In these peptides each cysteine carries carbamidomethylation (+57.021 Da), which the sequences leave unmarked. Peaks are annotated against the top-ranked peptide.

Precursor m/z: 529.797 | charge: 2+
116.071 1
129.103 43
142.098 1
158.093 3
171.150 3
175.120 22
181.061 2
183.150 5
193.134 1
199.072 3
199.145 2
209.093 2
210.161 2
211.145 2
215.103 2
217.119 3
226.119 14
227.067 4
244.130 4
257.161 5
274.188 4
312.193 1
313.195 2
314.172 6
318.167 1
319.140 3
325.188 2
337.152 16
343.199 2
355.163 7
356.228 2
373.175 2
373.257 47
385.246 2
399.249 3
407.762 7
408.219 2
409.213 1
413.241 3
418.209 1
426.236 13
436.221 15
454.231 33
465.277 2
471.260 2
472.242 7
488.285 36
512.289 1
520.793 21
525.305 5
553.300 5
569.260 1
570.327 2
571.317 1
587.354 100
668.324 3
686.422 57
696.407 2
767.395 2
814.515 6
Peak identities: 158.093 [y1-NH3] | 171.150 [int VV-CO] | 175.120 [y1] | 199.145 [int VV] | 215.103 [int VD] | 227.067 [b2-H2O] | 244.130 [int DK] | 257.161 [y2-NH3] | 274.188 [y2] | 314.172 [int VVD] | 343.199 [int DKV] | 355.163 [b3-H2O] | 356.228 [y3-NH3] | 373.175 [b3] | 373.257 [y3] | 399.249 [y7-NH3++] | 407.762 [y7++] | 413.241 [int VVDV] | 454.231 [b4-H2O] | 465.277 [y8++] | 471.260 [y4-NH3] | 472.242 [b4] | 488.285 [y4] | 520.793 [precursor-H2O++] | 553.300 [b5-H2O] | 570.327 [y5-NH3] | 587.354 [y5] | 668.324 [b6-H2O] | 686.422 [y6] | 767.395 [b7-H2O] | 814.515 [y7]
Candidates:
- EDKVVDVVR - very high
Modifications: none; Formula: C45H79N13O16; Cleavages seen: 8 of 8; Order not fixed by the main ion series: none

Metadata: Sample from Homo sapiens. Precursors were fragmented using HCD.